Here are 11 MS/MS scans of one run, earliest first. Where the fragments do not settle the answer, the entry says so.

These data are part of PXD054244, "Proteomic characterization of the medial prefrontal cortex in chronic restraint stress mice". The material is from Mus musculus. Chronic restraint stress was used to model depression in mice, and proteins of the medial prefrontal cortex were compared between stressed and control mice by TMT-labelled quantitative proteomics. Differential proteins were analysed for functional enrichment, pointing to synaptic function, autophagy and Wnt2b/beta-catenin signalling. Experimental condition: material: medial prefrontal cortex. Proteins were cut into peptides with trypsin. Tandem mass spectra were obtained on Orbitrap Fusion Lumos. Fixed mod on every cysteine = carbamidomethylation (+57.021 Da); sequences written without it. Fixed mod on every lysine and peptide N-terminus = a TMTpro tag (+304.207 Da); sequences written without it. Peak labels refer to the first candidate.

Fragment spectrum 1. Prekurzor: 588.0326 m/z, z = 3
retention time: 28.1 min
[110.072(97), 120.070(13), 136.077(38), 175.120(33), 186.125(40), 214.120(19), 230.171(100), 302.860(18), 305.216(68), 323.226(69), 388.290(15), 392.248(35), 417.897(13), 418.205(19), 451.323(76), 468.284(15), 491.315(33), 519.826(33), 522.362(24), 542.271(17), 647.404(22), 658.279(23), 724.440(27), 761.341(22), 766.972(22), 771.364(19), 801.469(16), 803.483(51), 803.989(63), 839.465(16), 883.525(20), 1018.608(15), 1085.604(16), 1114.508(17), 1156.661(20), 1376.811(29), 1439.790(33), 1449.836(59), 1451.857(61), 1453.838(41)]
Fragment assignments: 451.323 (y(1)+); 522.362 (y(2)+); 724.440 (y(4)+); 839.465 (y(5)+); 392.248 (b(1)+); 491.315 (b(2)+); 519.826 (b(4)++); 305.216 (whole tag)
Interpretation: SVKDAMAK (0.99)
Precursor error: +6.8 ppm; Share of listed intensity explained: 23%; Observed mass: 1761.076 Da

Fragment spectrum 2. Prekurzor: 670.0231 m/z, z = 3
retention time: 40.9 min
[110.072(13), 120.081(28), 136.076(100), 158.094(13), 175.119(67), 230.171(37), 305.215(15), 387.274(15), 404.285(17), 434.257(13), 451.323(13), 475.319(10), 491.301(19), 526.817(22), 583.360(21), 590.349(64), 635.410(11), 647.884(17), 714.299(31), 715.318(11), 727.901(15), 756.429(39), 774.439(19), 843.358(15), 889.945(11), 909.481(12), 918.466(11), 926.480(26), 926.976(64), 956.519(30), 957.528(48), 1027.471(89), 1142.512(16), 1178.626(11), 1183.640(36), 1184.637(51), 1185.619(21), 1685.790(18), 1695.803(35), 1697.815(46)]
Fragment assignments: 175.119 (y(1)+); 714.299 (y(5)+); 843.358 (y(6)+); 1027.471 (y(8)+); 1142.512 (y(9)+); 434.257 (b(1)+); 491.301 (b(3)++); 526.817 (b(4)++); 583.360 (b(5)++); 647.884 (b(6)++); 727.901 (b(7)++); 158.094 (y(1)-NH3+); 120.081 (Imm-F); 305.215 (whole tag)
Interpretation: EKDAIECFMTR (0.99)
Precursor error: +3.0 ppm; Share of listed intensity explained: 33%; Observed mass: 2007.047 Da

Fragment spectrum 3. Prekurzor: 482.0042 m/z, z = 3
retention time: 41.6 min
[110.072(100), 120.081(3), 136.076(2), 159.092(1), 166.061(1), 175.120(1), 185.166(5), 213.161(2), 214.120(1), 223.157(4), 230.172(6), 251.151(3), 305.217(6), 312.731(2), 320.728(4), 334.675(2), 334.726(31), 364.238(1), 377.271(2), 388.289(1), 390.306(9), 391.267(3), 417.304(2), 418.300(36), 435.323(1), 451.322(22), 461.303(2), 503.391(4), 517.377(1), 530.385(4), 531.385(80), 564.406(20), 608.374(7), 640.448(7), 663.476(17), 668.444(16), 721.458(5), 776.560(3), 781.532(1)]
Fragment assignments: 451.322 (y(1)+); 564.406 (y(2)+); 663.476 (y(3)+); 776.560 (y(4)+); 418.300 (b(1)+); 531.385 (b(2)+); 668.444 (b(3)+); 334.726 (b(3)++); 781.532 (b(4)+); 391.267 (b(4)++); 390.306 (a(1)+); 503.391 (a(2)+); 640.448 (a(3)+); 185.166 (internal-IV-CO); 213.161 (internal-IV); 223.157 (internal-LH-CO); 251.151 (internal-LH); 364.238 (internal-LHI); 110.072 (Imm-H); 305.217 (whole tag)
Interpretation: ILHIVIK (0.85); else LLHLVLK (0.15)
Precursor error: +5.1 ppm; Share of listed intensity explained: 89%; Observed mass: 1442.991 Da

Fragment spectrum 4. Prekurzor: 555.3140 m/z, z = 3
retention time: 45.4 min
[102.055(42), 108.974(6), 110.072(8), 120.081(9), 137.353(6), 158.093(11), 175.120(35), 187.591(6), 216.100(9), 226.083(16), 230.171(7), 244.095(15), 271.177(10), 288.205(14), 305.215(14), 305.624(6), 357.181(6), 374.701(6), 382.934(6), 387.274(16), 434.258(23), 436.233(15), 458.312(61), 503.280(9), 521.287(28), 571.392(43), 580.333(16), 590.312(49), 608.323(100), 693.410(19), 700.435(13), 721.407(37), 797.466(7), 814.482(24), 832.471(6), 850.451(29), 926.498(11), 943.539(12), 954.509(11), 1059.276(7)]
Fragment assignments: 175.120 (y(1)+); 288.205 (y(2)+); 387.274 (y(3)+); 458.312 (y(4)+); 571.392 (y(5)+); 700.435 (y(6)+); 814.482 (y(7)+); 434.258 (b(1)+); 521.287 (b(2)+); 608.323 (b(3)+); 721.407 (b(4)+); 850.451 (b(5)+); 158.093 (y(1)-NH3+); 271.177 (y(2)-NH3+); 926.498 (y(8)-NH3+); 503.280 (b(2)-H2O+); 590.312 (b(3)-H2O+); 580.333 (a(3)+); 693.410 (a(4)+); 832.471 (precursor++); 216.100 (internal-EN-CO); 226.083 (internal-EN-H2O); 244.095 (internal-EN); 357.181 (internal-IEN); 102.055 (Imm-E); 305.215 (whole tag)
Interpretation: ESSIENEIAVLR (0.99)
Precursor error: +5.3 ppm; Share of listed intensity explained: 86%; Observed mass: 1662.920 Da

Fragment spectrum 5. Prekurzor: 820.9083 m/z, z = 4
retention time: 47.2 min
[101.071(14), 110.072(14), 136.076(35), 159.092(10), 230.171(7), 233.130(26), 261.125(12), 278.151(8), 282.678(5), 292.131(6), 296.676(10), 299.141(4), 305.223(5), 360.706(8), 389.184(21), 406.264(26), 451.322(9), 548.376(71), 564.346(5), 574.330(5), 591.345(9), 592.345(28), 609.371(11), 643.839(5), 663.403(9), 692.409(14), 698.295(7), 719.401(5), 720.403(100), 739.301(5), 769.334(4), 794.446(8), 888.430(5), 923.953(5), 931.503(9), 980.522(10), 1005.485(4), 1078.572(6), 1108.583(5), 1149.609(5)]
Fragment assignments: 451.322 (y(1)+); 548.376 (y(2)+); 663.403 (y(3)+); 794.446 (y(4)+); 931.503 (y(5)+); 1078.572 (y(6)+); 1149.609 (y(7)+); 643.839 (y(8)++); 888.430 (y(12)++); 923.953 (y(13)++); 1005.485 (y(14)++); 406.264 (b(1)+); 592.345 (b(2)+); 720.403 (b(3)+); 980.522 (b(5)+); 1108.583 (b(6)+); 574.330 (b(2)-H2O+); 564.346 (a(2)+); 692.409 (a(3)+); 233.130 (internal-PY-CO); 261.125 (internal-PY); 292.131 (internal-YQ); 389.184 (internal-QPY); 101.071 (Imm-Q); 110.072 (Imm-H); 136.076 (Imm-Y); 159.092 (Imm-W)
Interpretation: TWQPYQYYATDCLHAFHMDPK (0.99)
Precursor error: +8.3 ppm; Share of listed intensity explained: 84%; Observed mass: 3279.604 Da

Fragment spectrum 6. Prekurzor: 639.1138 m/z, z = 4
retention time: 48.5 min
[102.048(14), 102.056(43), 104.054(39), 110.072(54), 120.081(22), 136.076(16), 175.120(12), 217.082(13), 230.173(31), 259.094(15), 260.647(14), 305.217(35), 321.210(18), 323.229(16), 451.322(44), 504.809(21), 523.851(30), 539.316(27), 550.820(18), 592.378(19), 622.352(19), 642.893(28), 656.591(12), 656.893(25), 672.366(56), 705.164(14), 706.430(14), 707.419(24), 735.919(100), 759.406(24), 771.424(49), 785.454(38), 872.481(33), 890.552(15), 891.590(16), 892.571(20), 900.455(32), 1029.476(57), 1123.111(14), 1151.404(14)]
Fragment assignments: 451.322 (y(1)+); 523.851 (y(3)++); 592.378 (y(4)++); 656.893 (y(5)++); 706.430 (y(6)++); 672.366 (y(11)+++); 539.316 (b(2)+); 900.455 (b(5)+); 1029.476 (b(6)+); 622.352 (b(3)-H2O+); 259.094 (internal-EE); 102.056 (Imm-E); 104.054 (Imm-M); 110.072 (Imm-H); 120.081 (Imm-F); 136.076 (Imm-Y); 305.217 (whole tag)
Interpretation: FSTMEELVEHYKK (0.99)
Precursor error: +5.1 ppm; Share of listed intensity explained: 50%; Observed mass: 2552.426 Da

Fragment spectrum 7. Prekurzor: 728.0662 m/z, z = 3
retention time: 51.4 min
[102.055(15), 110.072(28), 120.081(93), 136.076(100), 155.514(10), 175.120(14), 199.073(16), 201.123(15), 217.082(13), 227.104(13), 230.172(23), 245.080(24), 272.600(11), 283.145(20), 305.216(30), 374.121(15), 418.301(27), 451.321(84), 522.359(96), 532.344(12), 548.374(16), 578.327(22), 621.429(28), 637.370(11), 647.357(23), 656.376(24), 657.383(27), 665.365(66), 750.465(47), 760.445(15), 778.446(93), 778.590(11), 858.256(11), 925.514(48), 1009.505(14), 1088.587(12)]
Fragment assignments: 451.321 (y(1)+); 522.359 (y(2)+); 621.429 (y(3)+); 750.465 (y(4)+); 418.301 (b(1)+); 578.327 (b(2)+); 665.365 (b(3)+); 778.446 (b(4)+); 925.514 (b(5)+); 1088.587 (b(6)+); 647.357 (b(3)-H2O+); 760.445 (b(4)-H2O+); 637.370 (a(3)+); 201.123 (internal-SL); 102.055 (Imm-E); 120.081 (Imm-F); 136.076 (Imm-Y); 305.216 (whole tag)
Interpretation: LCSLFYTNEEVAK (0.99)
Precursor error: +6.0 ppm; Share of listed intensity explained: 73%; Observed mass: 2181.177 Da

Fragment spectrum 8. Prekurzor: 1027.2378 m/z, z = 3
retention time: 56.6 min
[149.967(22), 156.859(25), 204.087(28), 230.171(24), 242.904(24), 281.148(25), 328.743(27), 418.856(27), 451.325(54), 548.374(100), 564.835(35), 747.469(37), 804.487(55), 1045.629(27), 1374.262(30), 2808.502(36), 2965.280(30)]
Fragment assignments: 451.325 (y(1)+); 548.374 (y(2)+); 747.469 (b(4)+); 804.487 (b(5)+); 1045.629 (b(7)+)
Interpretation: LSLEGLQTLPSMQEYPLPTEPK (0.60)
Observed mass: 3078.692 Da

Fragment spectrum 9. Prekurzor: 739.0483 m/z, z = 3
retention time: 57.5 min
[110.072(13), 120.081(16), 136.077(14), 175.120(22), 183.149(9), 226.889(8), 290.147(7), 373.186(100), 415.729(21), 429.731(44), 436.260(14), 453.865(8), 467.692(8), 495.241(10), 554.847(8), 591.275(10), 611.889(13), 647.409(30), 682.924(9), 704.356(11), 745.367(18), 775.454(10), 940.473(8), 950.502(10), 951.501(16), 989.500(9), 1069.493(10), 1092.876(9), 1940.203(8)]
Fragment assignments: 175.120 (y(1)+); 290.147 (y(2)+); 591.275 (y(5)+); 704.356 (y(6)+); 950.502 (y(8)+); 436.260 (b(1)+); 745.367 (b(4)+); 373.186 (b(4)++); 429.731 (b(5)++); 989.500 (b(6)+); 495.241 (b(6)++); 110.072 (Imm-H); 120.081 (Imm-F); 136.077 (Imm-Y)
Interpretation: MHGDLMYLFVITAEDR (0.99)
Precursor error: +4.2 ppm; Share of listed intensity explained: 63%; Observed mass: 2214.123 Da

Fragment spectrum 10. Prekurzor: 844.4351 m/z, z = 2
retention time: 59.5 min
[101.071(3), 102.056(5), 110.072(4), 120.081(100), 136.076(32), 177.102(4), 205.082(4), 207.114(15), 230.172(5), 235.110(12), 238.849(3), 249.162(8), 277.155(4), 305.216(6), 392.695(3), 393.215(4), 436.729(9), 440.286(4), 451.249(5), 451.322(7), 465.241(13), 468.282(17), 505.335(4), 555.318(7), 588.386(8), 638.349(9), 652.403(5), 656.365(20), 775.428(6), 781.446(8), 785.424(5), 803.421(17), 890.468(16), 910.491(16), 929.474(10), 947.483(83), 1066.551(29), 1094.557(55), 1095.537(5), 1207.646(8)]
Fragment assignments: 205.082 (y(2)+); 468.282 (b(1)+); 555.318 (b(2)+); 656.365 (b(3)+); 803.421 (b(4)+); 890.468 (b(5)+); 947.483 (b(6)+); 1094.557 (b(7)+); 1207.646 (b(8)+); 638.349 (b(3)-H2O+); 785.424 (b(4)-H2O+); 929.474 (b(6)-H2O+); 440.286 (a(1)+); 207.114 (internal-FS-CO); 235.110 (internal-FS); 249.162 (internal-IY-CO); 277.155 (internal-IY); 120.081 (Imm-F); 136.076 (Imm-Y); 305.216 (whole tag)
Interpretation: YSTFSGFIIYAD (0.99)
Precursor error: +5.4 ppm; Share of listed intensity explained: 75%; Observed mass: 1686.856 Da

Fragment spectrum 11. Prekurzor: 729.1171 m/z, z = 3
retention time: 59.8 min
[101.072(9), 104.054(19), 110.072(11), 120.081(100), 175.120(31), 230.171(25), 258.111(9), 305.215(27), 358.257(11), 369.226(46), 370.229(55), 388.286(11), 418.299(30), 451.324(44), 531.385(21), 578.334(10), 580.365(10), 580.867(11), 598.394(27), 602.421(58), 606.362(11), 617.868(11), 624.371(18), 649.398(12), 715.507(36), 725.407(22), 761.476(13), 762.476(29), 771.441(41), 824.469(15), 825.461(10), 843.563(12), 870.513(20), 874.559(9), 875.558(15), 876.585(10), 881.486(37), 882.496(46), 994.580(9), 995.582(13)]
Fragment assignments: 451.324 (y(1)+); 598.394 (y(2)+); 418.299 (b(1)+); 531.385 (b(2)+); 602.421 (b(3)+); 715.507 (b(4)+); 843.563 (b(5)+); 101.072 (Imm-Q); 120.081 (Imm-F); 305.215 (whole tag)
Interpretation: ILALQENFLLQFK (0.99)
Precursor error: +5.8 ppm; Share of listed intensity explained: 38%; Observed mass: 2184.329 Da